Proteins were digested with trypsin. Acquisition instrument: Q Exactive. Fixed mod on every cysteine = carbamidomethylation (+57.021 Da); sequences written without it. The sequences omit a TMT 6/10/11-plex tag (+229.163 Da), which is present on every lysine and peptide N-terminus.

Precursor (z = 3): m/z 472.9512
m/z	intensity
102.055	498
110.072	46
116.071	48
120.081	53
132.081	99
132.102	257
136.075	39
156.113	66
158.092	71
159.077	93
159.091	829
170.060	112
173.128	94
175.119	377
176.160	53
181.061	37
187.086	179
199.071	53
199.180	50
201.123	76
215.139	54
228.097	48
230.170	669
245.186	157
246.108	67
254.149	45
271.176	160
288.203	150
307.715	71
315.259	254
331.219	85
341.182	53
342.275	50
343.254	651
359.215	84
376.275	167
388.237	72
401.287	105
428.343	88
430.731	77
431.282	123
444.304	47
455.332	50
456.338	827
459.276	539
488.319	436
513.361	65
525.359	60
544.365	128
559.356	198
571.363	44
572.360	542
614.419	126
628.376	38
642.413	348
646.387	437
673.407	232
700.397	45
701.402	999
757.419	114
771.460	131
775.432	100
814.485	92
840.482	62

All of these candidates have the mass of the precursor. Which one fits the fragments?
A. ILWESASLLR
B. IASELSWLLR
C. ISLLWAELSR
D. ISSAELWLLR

ILWESASLLR, option A.

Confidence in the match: 99%
Peak identities:
159.091 immonium W
456.338 b2
230.170 intact tag
343.254 b1
102.055 immonium E
646.387 y6
488.319 y4
175.119 y1
642.413 b3
315.259 a1
559.356 y5
271.176 y2-NH3
288.203 y2
771.460 b4
614.419 a3
757.419 y7-H2O
401.287 y3
775.432 y7
173.128 internal SL-CO
159.077 internal SA
428.343 a2
201.123 internal SL
158.092 y1-NH3
246.108 internal SAS
840.482 b5-H2O
228.097 internal SAS-H2O
628.376 y6-H2O